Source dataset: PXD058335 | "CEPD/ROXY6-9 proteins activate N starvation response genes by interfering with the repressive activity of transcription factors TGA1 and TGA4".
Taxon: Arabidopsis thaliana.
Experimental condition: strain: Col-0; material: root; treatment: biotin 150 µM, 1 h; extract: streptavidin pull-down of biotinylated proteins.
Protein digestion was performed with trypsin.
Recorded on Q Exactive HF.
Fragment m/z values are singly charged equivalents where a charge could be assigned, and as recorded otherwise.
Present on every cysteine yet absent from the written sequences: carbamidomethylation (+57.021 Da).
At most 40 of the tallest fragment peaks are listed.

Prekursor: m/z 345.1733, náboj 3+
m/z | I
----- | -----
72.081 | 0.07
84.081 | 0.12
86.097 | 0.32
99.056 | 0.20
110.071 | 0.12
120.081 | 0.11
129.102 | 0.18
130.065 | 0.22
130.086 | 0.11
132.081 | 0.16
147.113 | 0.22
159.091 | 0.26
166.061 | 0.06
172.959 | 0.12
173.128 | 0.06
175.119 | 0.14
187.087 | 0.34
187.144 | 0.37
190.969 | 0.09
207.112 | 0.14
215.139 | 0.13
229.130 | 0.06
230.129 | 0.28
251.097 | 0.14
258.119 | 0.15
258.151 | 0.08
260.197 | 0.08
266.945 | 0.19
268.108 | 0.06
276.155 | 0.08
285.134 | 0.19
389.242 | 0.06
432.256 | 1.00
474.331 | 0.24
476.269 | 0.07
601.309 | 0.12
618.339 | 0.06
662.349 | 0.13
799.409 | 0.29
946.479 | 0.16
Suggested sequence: SFHWSLEK (very strong, 99%)
Calculated monoisotopic mass: 1032.5029 Da
Matched intensity: 38%
Bond coverage: 7 of 7
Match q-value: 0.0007
Measured neutral mass: 1032.498 Da
Residues whose order the peaks leave open: none
Ions assigned: imm. L/I = 86.10 | y6 = 799.41 | y4-NH3++ = 230.13 | imm. W = 159.09 | y1 = 147.11 | y1-H2O = 129.10 | y7 = 946.48 | a2 = 207.11 | y5 = 662.35 | imm. H = 110.07 | imm. K-NH3 = 84.08 | y1-NH3 = 130.09 | imm. F = 120.08 | y2 = 276.16 | y4 = 476.27 | y3 = 389.24